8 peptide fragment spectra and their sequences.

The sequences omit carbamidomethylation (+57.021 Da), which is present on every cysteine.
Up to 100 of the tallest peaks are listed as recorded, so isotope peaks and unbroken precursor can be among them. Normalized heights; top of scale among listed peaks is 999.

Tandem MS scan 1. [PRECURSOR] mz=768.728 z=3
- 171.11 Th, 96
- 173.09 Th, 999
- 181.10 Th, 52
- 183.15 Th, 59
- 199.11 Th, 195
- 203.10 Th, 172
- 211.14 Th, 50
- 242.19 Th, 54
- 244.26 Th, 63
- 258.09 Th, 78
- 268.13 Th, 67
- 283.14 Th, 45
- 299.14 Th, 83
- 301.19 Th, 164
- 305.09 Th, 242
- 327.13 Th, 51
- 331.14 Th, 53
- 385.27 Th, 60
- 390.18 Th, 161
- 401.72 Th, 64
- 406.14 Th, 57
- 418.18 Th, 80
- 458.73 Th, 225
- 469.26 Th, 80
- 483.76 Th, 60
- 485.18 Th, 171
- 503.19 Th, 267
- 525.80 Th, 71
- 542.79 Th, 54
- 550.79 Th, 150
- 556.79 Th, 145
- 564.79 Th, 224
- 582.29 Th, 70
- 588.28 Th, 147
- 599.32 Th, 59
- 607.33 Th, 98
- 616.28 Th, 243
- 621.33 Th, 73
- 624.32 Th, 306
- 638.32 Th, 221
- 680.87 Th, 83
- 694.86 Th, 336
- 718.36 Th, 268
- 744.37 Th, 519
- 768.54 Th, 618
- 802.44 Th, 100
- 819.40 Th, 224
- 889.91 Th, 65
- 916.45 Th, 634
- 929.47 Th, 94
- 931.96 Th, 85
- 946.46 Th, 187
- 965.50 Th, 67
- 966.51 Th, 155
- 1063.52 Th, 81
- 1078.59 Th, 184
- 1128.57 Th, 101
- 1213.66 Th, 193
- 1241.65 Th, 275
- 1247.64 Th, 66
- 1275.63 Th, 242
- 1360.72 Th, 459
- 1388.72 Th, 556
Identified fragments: y7 at 718.36 | y8 at 819.40 | y9 at 916.45 | y9++ at 458.73 | y10 at 1063.52 | b2 at 211.14 | b6 at 802.44 | b6++ at 401.72 | b8 at 1078.59 | b9 at 1241.65 | b9++ at 621.33 | b10 at 1388.72 | b10++ at 694.86 | a2 at 183.15 | a9 at 1213.66 | a10 at 1360.72 | GCI internal at 331.14
Matches: {"IPCKRFIYYFPTSGGCIKP": 0.90}

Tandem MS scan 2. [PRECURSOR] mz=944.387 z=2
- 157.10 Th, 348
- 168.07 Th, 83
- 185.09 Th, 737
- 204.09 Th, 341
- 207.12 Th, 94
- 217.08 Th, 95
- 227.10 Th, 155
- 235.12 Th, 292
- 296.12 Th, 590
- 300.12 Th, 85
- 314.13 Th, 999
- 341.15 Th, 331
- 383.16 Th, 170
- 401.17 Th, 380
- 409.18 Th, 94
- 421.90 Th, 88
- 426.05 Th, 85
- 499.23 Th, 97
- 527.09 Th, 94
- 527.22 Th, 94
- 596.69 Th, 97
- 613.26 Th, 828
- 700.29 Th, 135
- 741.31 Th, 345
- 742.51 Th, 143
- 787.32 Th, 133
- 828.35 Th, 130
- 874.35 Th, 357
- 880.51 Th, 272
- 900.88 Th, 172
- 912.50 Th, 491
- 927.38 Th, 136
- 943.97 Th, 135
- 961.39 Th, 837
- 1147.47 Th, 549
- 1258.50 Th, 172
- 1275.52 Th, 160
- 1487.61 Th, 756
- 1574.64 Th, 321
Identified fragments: y7 at 700.29 | y8 at 787.32 | y9 at 874.35 | y10 at 961.39 | y11 at 1147.47 | y14 at 1487.61 | y15 at 1574.64 | y17++ at 900.88 | b2 at 185.09 | b3 at 314.13 | b4 at 401.17 | b6 at 613.26 | b7 at 741.31 | b8 at 927.38 | b12 at 1275.52 | b3-H2O at 296.12 | b4-H2O at 383.16 | b12-NH3 at 1258.50 | a2 at 157.10 | PH-CO internal at 207.12 | ES internal at 217.08 | PE internal at 227.10 | PH internal at 235.12 | SPD internal at 300.12 | PDQ internal at 341.15 | SSPH internal at 409.18 | PDQW internal at 527.22
Matches: {"SPESPDQWSSSSPHSASD": 0.99}

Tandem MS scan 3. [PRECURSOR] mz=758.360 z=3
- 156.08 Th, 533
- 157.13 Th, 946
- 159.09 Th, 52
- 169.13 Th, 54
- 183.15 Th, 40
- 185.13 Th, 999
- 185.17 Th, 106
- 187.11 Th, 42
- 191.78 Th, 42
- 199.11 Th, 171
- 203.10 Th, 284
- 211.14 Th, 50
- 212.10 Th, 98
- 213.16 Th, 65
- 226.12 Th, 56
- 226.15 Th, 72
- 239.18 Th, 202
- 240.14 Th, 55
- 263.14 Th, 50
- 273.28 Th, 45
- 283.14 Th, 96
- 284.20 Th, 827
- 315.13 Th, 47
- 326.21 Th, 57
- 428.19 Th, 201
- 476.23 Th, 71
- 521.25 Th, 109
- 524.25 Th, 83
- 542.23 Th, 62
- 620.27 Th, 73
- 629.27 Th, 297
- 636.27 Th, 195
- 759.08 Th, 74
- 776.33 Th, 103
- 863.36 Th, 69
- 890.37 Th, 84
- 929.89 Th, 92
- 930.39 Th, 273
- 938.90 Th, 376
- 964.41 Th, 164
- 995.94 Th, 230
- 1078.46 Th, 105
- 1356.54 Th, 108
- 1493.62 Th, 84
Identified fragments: y1 at 156.08 | y4 at 428.19 | y5 at 542.23 | y6 at 629.27 | y6++ at 315.13 | y7 at 776.33 | y8 at 863.36 | y9 at 964.41 | y10 at 1078.46 | y12 at 1356.54 | y13 at 1493.62 | y16++ at 890.37 | y17++ at 938.90 | b2 at 185.13 | b3 at 284.20 | y17-H2O++ at 929.89 | y17-NH3++ at 930.39 | a2 at 157.13 | LP-CO internal at 183.15 | IV-CO internal at 185.17 | LP internal at 211.14 | PN internal at 212.10 | IV internal at 213.16 | PNA internal at 283.14 | PNATH internal at 521.25 | PNATHD internal at 636.27
Matches: {"AIVLPNATHDYNTSFSNSNAH": 0.99}

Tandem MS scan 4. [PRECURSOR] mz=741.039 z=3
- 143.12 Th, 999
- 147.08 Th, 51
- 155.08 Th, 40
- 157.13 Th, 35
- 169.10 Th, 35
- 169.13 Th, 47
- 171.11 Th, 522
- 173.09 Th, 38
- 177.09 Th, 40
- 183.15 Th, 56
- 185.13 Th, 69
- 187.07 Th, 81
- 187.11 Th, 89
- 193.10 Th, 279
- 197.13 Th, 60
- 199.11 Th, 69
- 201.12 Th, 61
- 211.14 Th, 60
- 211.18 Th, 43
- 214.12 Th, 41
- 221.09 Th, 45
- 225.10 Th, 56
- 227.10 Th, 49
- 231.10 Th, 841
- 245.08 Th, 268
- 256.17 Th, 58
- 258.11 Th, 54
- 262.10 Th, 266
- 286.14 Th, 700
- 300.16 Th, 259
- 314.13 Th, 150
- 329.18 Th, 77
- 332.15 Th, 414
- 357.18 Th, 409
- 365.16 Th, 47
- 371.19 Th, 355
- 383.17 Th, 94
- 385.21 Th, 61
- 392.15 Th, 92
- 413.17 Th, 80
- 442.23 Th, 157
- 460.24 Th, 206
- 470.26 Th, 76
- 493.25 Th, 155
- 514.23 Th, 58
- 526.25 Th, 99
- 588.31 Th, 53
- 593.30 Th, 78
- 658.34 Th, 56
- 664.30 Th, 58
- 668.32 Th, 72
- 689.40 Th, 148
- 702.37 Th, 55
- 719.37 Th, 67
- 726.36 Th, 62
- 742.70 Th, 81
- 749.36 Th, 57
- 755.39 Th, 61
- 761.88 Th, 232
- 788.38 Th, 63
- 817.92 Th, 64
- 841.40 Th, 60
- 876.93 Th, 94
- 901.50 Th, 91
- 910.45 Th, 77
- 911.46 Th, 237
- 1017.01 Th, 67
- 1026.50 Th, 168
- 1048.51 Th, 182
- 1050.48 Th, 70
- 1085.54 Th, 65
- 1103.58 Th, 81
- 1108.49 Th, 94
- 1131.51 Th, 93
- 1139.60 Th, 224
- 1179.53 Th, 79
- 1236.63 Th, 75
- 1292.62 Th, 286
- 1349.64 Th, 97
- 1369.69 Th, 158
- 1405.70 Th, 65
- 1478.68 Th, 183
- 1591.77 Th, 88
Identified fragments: y2 at 231.10 | y3 at 332.15 | y4 at 460.24 | y6 at 702.37 | y9++ at 493.25 | y13 at 1369.69 | b2 at 171.11 | b3 at 286.14 | b4 at 357.18 | b5 at 470.26 | y3-H2O at 314.13 | y4-H2O at 442.23 | a2 at 143.12 | a4 at 329.18 | AL-CO internal at 157.13 | PA internal at 169.10 | PL-CO internal at 183.15 | AL internal at 185.13 | DA internal at 187.07 | TP internal at 199.11 | LS internal at 201.12 | PL internal at 211.14 | SH internal at 225.10 | DE internal at 245.08 | ALA internal at 256.17 | DAL internal at 300.16 | DALA internal at 371.19 | ASSH internal at 383.17 | PLSS internal at 385.21 | PADE internal at 413.17 | PADEI internal at 526.25
Matches: {"AVDALASSHPLSSPADEIKTPD": 0.90}

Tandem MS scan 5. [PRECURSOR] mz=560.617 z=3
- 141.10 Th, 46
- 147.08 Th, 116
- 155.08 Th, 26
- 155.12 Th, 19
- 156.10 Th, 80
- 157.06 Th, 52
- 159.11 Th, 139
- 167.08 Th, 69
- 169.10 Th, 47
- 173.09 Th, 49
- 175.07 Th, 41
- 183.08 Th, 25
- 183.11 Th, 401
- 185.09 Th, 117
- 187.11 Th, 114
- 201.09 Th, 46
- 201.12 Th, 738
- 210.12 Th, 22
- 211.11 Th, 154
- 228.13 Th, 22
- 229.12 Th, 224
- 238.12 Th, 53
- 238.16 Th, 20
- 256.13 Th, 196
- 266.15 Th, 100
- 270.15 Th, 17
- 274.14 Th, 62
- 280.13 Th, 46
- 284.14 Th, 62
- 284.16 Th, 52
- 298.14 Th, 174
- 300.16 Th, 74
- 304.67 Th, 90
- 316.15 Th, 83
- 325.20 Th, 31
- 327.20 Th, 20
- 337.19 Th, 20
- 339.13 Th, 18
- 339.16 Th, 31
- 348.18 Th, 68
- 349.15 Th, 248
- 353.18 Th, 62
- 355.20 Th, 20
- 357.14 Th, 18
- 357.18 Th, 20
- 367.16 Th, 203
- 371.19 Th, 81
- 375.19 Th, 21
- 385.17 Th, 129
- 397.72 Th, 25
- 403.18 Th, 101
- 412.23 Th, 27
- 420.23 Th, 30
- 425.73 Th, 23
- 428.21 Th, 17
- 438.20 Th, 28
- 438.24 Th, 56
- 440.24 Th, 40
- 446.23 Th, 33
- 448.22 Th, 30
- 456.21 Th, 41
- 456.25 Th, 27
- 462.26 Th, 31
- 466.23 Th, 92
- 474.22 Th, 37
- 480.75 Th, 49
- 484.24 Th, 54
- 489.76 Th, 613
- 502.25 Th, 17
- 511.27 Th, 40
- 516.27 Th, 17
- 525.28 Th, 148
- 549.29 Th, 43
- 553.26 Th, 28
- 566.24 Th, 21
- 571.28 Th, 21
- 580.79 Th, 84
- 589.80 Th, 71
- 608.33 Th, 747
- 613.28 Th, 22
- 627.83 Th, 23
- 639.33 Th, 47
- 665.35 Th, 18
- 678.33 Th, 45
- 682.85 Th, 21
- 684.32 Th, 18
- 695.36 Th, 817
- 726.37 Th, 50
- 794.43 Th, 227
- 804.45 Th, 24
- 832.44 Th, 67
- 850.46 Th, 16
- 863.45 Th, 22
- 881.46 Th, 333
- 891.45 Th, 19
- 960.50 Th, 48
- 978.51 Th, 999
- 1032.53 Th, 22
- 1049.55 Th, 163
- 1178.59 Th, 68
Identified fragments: y1 at 147.08 | y2 at 284.14 | y3 at 440.24 | y4 at 511.27 | y5 at 608.33 | y5++ at 304.67 | y6 at 695.36 | y6++ at 348.18 | y7 at 794.43 | y7++ at 397.72 | y8 at 881.46 | y9 at 978.51 | y9++ at 489.76 | y10 at 1049.55 | y10++ at 525.28 | y11 at 1178.59 | y11++ at 589.80 | y12++ at 639.33 | y13++ at 682.85 | y14++ at 726.37 | b2 at 229.12 | b3 at 316.15 | b4 at 403.18 | b5 at 502.25 | y6-NH3 at 678.33 | y8-H2O at 863.45 | y9-H2O at 960.50 | y9-H2O++ at 480.75 | y10-NH3 at 1032.53 | y10-H2O++ at 516.27 | y11-H2O++ at 580.79 | b2-H2O at 211.11 | b3-H2O at 298.14 | b4-H2O at 385.17 | b5-H2O at 484.24 | b6-H2O at 613.28 | b7-H2O at 684.32 | a2 at 201.12 | a4 at 375.19 | AP-CO internal at 141.10 | SS-H2O internal at 157.06 | VS-CO internal at 159.11 | PS-H2O internal at 167.08 | AP internal at 169.10 | EA-CO internal at 173.09 | SS internal at 175.07 | EA-H2O internal at 183.08 | PS internal at 185.09 | VS internal at 187.11 | EA internal at 201.09 | APS-H2O internal at 238.12 | APS internal at 256.13 | PSV-H2O internal at 266.15 | VSS internal at 274.14 | PSV internal at 284.16 | VEA internal at 300.16 | PAR internal at 325.20 | APSV internal at 355.20 | PSVS internal at 371.19 | SPAR internal at 412.23 | PARH internal at 462.26
Matches: {"EVSSVEAPSVSPARHQ": 0.99}

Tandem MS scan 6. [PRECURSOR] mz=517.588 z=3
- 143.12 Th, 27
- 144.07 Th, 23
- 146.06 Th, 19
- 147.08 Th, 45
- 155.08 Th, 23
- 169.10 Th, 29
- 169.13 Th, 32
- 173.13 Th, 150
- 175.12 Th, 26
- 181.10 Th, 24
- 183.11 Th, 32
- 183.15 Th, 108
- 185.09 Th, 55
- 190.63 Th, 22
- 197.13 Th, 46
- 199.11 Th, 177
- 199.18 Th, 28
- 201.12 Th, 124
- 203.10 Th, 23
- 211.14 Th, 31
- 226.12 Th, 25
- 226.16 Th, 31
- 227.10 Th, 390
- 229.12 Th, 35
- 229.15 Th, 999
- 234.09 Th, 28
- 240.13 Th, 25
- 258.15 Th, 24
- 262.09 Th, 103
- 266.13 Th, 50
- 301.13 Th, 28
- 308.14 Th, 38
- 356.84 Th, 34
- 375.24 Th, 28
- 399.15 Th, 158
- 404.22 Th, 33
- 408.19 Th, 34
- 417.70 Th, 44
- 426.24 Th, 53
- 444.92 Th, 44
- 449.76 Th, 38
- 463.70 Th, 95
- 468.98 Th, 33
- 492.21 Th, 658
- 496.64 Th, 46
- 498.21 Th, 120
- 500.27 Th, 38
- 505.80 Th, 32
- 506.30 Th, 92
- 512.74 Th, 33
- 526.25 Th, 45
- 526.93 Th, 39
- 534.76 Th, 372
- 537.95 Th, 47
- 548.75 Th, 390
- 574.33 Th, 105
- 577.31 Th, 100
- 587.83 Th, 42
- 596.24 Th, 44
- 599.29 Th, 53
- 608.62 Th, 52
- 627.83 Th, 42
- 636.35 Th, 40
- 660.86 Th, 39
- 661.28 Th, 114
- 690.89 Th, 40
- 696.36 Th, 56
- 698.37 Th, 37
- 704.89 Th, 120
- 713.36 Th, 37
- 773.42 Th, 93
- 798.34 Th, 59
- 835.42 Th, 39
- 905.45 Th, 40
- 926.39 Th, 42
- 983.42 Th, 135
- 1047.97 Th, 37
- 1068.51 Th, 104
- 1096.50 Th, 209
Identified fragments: y2 at 229.15 | b2 at 262.09 | b3 at 399.15 | b4 at 498.21 | b5 at 661.28 | b6 at 798.34 | b7 at 926.39 | b7++ at 463.70 | b8 at 983.42 | b8++ at 492.21 | b9 at 1096.50 | b9++ at 548.75 | y2-H2O at 211.14 | a2 at 234.09 | a9 at 1068.51 | PE-CO internal at 199.11 | PE internal at 227.10 | HQ internal at 266.13 | YH internal at 301.13
Matches: {"TCHVYHQGLPEPL": 0.99}

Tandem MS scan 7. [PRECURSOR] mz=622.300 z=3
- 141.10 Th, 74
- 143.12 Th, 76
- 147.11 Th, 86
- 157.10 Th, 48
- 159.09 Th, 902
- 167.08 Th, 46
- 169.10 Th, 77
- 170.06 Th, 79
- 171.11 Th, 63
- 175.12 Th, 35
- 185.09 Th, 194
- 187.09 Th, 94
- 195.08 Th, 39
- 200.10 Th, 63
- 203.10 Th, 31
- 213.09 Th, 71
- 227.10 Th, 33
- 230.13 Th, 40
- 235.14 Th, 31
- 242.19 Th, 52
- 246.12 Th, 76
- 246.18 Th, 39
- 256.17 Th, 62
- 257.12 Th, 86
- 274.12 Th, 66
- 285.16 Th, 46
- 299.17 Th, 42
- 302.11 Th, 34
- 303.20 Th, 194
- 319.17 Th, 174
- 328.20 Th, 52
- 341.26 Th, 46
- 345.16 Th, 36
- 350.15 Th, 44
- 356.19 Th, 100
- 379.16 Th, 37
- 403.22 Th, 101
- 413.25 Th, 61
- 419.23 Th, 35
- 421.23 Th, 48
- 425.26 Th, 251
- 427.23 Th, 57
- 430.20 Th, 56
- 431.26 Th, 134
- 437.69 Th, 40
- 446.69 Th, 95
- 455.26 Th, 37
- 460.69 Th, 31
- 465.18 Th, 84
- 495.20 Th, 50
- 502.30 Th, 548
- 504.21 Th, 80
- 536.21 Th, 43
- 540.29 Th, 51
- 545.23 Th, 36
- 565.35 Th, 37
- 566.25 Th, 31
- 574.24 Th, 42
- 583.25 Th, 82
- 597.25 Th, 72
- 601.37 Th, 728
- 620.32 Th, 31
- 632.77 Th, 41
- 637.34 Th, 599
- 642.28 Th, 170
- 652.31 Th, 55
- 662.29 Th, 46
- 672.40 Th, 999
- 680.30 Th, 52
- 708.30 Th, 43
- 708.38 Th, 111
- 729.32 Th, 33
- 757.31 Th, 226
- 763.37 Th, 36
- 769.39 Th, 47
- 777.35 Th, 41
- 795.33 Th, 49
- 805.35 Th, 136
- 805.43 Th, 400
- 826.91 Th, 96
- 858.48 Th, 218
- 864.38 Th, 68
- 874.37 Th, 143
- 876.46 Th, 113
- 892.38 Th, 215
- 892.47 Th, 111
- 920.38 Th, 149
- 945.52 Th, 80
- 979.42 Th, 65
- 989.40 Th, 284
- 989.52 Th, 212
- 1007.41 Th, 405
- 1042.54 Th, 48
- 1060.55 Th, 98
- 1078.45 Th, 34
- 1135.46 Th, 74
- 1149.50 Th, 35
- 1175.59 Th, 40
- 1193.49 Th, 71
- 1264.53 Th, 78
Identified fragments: y1 at 147.11 | y2 at 246.18 | y3 at 303.20 | y4 at 431.26 | y5 at 502.30 | y6 at 601.37 | y7 at 672.40 | y8 at 858.48 | y9 at 945.52 | y14++ at 769.39 | y15++ at 826.91 | b2 at 213.09 | b7 at 757.31 | b7++ at 379.16 | b8 at 920.38 | b8++ at 460.69 | b9 at 1007.41 | b9++ at 504.21 | b10 at 1193.49 | b10++ at 597.25 | b11 at 1264.53 | b11++ at 632.77 | y4-H2O at 413.25 | y8-NH3++ at 421.23 | b2-H2O at 195.08 | b9-H2O at 989.40 | b9-H2O++ at 495.20 | a2 at 185.09 | a7 at 729.32 | a8 at 892.38 | a9 at 979.42 | AV-CO internal at 143.12 | GV internal at 157.10 | AV internal at 171.11 | AQ internal at 200.10 | SW-CO internal at 246.12 | AQG internal at 257.12 | SW internal at 274.12 | QGV internal at 285.16 | VAQ internal at 299.17 | SWA internal at 345.16 | VAQG internal at 356.19 | SRGE internal at 430.20 | PDSRGE internal at 642.28 | W immonium at 159.09
Matches: {"DPDSRGEYSWAVAQGVK": 0.99}

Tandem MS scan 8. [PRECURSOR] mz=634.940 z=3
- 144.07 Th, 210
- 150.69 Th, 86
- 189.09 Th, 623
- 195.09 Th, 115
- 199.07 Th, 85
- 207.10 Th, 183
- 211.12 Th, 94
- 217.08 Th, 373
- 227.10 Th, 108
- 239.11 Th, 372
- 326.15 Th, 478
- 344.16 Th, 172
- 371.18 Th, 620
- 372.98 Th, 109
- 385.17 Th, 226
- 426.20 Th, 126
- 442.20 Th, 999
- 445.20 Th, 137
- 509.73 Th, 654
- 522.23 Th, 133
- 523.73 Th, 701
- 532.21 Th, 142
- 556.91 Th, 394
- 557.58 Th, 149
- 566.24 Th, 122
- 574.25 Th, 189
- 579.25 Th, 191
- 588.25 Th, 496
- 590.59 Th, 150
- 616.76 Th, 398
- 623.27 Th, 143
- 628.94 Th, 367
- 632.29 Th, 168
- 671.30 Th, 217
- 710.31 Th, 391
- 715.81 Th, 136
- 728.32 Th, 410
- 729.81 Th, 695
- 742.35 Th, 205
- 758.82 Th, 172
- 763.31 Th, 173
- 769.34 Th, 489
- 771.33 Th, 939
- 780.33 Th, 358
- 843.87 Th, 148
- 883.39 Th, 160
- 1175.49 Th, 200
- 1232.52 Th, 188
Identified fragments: y2 at 207.10 | y3 at 344.16 | y4 at 445.20 | y5 at 574.25 | y6 at 671.30 | y7 at 728.32 | y14++ at 843.87 | b2 at 217.08 | b5 at 632.29 | b6 at 769.34 | b6++ at 385.17 | b7 at 883.39 | b7++ at 442.20 | b8++ at 523.73 | b9 at 1175.49 | b9++ at 588.25 | b10 at 1232.52 | b10++ at 616.76 | b12++ at 729.81 | b13++ at 780.33 | y3-H2O at 326.15 | y7-H2O at 710.31 | b2-H2O at 199.07 | b9-H2O++ at 579.25 | b13-H2O++ at 771.33 | a2 at 189.09 | prec-H2O+++ at 628.94 | TH-CO internal at 211.12 | PE internal at 227.10 | TH internal at 239.11
Matches: {"DTVCRHNYEGPETHTS": 0.99}

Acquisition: Digestion: none; peptides measured without protease treatment. For these measurements the instrument was Q Exactive.